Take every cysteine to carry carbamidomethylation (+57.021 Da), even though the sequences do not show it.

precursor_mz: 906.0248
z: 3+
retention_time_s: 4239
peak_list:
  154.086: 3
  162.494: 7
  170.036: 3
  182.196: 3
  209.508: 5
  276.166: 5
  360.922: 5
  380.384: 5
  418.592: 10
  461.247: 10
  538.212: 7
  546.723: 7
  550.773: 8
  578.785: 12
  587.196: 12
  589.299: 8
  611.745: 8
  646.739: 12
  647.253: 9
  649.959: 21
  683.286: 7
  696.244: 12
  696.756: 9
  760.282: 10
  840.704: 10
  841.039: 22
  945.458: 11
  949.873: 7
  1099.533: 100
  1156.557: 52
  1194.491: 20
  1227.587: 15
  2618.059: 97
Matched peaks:
461.25,y5
589.30,y6 +Q
945.46,y9 +PMQ
1099.53,y11 +PG
1156.56,y12 +G
578.79,y12++
1227.59,y13 +A
587.20,b11-H3PO4++
696.24,b13-H3PO4++
760.28,b15-H3PO4++
Candidates: {"(+42.01)-ADRDS(+79.97)GS(+79.97)EHGGFAAGPGPMQQGAASR": "90%"}
Modifications: acetylation on the N-terminus, phosphorylation on S5 and phosphorylation on S7
Chemical formula: C103H160N36O45P2S
Calculated mass: 2715.0534 Da
Error: -0.3 ppm

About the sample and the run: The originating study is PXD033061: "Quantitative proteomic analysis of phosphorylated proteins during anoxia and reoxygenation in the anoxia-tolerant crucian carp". The material is from Carassius carassius. The sample: material: brain; extract: phosphopeptides (TiO2 enrichment). Protease for the digest: trypsin. Instrument: Q Exactive.